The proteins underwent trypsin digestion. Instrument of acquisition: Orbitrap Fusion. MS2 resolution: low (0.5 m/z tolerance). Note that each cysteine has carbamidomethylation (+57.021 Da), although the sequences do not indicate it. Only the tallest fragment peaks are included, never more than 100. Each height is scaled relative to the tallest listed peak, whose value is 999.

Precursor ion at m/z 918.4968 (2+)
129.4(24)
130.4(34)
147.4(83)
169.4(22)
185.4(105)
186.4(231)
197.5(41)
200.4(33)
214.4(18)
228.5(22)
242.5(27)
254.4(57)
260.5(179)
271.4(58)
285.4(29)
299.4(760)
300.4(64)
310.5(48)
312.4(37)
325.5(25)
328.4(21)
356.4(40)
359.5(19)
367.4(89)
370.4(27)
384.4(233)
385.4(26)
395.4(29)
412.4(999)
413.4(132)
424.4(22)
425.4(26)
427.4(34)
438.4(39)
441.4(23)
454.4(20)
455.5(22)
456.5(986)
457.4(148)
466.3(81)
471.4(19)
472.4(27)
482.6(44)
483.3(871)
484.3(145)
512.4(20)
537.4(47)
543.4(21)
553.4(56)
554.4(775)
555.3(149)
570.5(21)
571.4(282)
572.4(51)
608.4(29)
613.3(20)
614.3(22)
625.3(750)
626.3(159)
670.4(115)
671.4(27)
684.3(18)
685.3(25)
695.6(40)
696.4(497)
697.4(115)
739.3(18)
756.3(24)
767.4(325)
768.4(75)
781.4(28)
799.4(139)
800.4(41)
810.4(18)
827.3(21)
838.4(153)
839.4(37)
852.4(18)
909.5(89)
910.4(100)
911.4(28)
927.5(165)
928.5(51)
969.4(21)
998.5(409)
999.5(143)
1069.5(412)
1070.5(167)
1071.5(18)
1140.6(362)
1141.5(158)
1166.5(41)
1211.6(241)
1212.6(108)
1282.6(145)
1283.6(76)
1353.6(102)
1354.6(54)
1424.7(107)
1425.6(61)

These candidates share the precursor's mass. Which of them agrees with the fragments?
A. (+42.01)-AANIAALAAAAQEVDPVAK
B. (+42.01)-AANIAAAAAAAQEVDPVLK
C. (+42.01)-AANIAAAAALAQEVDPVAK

Candidate B. Matched b and y ions by option: 9 for A, 27 for B and 16 for C.

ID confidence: high, 99%
Explained peaks: 456.5 = y4, 571.4 = y5, 670.4 = y6, 799.4 = y7, 927.5 = y8, 998.5 = y9, 1069.5 = y10, 1140.6 = y11, 1211.6 = y12, 1282.6 = y13, 1353.6 = y14, 1424.7 = y15, 299.4 = b3, 412.4 = b4, 483.3 = b5, 554.4 = b6, 625.3 = b7, 696.4 = b8, 767.4 = b9, 838.4 = b10, 1166.5 = b13, 438.4 = y4-H2O, 553.4 = y5-H2O, 781.4 = y7-H2O, 466.3 = b5-NH3, 537.4 = b6-NH3, 608.4 = b7-NH3, 413.4 = b4 isotope, 457.4 = y4 isotope, 484.3 = b5 isotope, 555.3 = b6 isotope, 572.4 = y5 isotope, 626.3 = b7 isotope, 671.4 = y6 isotope, 697.4 = b8 isotope, 768.4 = b9 isotope, 800.4 = y7 isotope, 839.4 = b10 isotope, 928.5 = y8 isotope, 999.5 = y9 isotope, 1070.5 = y10 isotope, 1141.5 = y11 isotope, 1212.6 = y12 isotope, 1283.6 = y13 isotope, 1354.6 = y14 isotope, 1425.6 = y15 isotope